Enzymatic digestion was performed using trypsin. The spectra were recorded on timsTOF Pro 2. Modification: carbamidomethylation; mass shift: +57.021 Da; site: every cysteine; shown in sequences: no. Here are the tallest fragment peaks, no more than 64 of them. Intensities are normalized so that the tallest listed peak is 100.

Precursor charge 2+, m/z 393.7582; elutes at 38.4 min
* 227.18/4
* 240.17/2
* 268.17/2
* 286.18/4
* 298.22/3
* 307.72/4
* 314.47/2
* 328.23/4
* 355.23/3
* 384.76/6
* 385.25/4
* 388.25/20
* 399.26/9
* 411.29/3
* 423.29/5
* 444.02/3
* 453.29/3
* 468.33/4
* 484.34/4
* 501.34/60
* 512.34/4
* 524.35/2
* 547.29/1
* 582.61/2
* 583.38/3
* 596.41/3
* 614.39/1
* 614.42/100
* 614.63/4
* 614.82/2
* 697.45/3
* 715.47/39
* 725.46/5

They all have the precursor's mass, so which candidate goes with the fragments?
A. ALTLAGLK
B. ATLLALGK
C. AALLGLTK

Candidate B.

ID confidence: fairly confident
Ions assigned: 227.18 int. LL | 286.18 b3 | 307.72 y6(2+) | 355.23 int. LALG | 384.76 precursor-18(2+) | 385.25 precursor-17(2+) | 388.25 y4 | 399.26 b4 | 501.34 y5 | 583.38 b6 | 614.42 y6 | 697.45 y7-18 | 715.47 y7